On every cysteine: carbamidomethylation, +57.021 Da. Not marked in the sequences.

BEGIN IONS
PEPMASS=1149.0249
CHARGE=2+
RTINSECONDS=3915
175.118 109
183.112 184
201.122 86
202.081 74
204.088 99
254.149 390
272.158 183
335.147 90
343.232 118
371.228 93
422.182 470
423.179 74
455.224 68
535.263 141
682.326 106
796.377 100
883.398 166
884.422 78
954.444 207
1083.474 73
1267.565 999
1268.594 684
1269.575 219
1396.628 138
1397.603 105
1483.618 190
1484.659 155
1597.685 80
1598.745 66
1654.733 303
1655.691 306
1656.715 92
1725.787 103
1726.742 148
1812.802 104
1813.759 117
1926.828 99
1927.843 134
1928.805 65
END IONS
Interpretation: VTAVNSAGNSEPSEASNFISCR, high, 99%
Mods: only the fixed ones
Calculated mass: 2296.0390 Da
Explained intensity: 68%
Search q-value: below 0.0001
Source protein: Titin (Ttn, A0A8I5ZUN3)
Residues: 29640-29661
Organism: Rattus norvegicus
Neutral mass: 2296.035 Da
Order not fixed by the main ion series: V1-T2, S6-A7, N9-S10, P12-S13
Fragment annotation:
1267.565: y11
422.182: y3
254.149: b3-H2O
1654.733: y15
954.444: y8
183.112: b2-H2O
272.158: b3
883.398: y7
1484.659: b16-NH3
535.263: y4
1396.628: y12
1927.843: y18 iso1
343.232: a4
175.118: y1
682.326: y5
1397.603: b15-NH3
1812.802: y17
796.377: y6
1926.828: y18
371.228: b4
335.147: y2
201.122: b2
1597.685: y14
884.422: b10-NH3
202.081: int(NS)
1083.474: y9

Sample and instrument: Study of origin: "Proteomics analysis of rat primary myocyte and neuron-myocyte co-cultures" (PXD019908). Sample from Rattus norvegicus. Proteolytic enzyme: trypsin. Spectra from Q Exactive.